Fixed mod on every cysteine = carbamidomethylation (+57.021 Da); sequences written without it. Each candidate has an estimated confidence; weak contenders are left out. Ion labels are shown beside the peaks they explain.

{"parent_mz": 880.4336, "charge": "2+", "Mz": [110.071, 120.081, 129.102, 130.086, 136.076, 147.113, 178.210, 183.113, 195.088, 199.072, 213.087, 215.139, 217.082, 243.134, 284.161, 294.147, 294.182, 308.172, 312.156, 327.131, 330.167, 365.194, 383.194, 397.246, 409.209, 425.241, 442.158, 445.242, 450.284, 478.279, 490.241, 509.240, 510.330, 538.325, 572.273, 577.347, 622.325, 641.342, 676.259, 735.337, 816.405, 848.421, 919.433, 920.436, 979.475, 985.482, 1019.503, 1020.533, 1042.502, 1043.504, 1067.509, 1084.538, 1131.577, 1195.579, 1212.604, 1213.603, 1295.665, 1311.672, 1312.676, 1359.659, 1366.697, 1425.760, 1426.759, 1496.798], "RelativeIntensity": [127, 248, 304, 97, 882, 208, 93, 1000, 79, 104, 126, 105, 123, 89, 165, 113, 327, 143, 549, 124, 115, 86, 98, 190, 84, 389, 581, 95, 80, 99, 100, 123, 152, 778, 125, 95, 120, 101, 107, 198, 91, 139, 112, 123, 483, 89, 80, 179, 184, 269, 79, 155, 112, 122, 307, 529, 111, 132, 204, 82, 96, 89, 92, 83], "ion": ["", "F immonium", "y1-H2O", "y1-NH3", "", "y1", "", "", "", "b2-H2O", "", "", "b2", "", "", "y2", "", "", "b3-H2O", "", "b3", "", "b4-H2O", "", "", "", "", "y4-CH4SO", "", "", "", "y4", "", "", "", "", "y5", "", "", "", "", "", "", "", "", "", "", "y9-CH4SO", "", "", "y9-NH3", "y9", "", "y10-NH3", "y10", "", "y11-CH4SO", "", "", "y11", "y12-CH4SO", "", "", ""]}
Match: ESIAFQSFDILNTM(ox)K [very high]
Monoisotopic mass: 1758.8498 Da; Mass error: +1.6 ppm; Explained intensity: 27%; Backbone bonds with an ion: 9 of 14; Order not shown by the fragments: E1-S2, S7-I10, N12-T13

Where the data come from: Organism(s): Borreliella burgdorferi. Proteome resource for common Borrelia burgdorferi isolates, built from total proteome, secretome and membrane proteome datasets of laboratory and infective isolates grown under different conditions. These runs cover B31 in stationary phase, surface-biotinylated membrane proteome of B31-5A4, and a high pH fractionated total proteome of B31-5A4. Sample details: run type: fraction series; strain: B31-5A4; extract: total proteome, high pH reversed-phase fractionation; fraction: fraction 7.